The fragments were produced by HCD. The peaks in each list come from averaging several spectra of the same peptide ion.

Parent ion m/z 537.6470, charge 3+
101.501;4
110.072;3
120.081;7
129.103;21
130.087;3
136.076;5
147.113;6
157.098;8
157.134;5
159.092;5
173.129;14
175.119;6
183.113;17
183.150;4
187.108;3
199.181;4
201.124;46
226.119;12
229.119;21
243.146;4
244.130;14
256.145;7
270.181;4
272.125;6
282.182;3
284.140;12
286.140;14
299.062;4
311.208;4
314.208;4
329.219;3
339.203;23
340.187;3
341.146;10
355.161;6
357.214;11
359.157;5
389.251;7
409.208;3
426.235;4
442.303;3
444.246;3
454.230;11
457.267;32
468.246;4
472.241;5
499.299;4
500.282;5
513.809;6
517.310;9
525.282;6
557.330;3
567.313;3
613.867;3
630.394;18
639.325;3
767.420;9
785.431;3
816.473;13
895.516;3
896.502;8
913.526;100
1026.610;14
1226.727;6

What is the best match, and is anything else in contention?
* LDGVSLLPWLQNKK | 0.99

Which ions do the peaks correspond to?
129.103 -> y1-H2O, 130.087 -> y1-NH3, 147.113 -> y1, 157.098 -> int. GV, 159.092 -> immonium W, 187.108 -> int. VS, 201.124 -> a2, 226.119 -> int. GVS-H2O, 229.119 -> b2, 243.146 -> int. NK, 244.130 -> int. GVS, 256.145 -> int. PW-CO, 272.125 -> int. DGV, 284.140 -> int. PW, 286.140 -> b3, 314.208 -> int. SLL, 357.214 -> int. GVSL, 359.157 -> int. DGVS, 389.251 -> y3, 444.246 -> a5, 454.230 -> b5-H2O, 457.267 -> y7++, 472.241 -> b5, 499.299 -> y4-H2O, 500.282 -> y4-NH3, 513.809 -> y8++, 517.310 -> y4, 525.282 -> int. PWLQ, 567.313 -> b6-H2O, 613.867 -> y10++, 630.394 -> y5, 639.325 -> int. PWLQN, 767.420 -> int. PWLQNK, 816.473 -> y6, 896.502 -> y7-NH3, 913.526 -> y7, 1026.610 -> y8, 1226.727 -> y10

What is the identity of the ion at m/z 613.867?
The annotation at m/z 613.867 is y10++, which stands for the last 10 residues (SLLPWLQNKK), charge 2+.

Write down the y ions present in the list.
y1, y3, y4, y5, y6, y7, y8 and y10.

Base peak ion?
The peak at m/z 913.526 belongs to y7, i.e. the last 7 residues (PWLQNKK), charge 1+.

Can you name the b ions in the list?
b2, b3 and b5.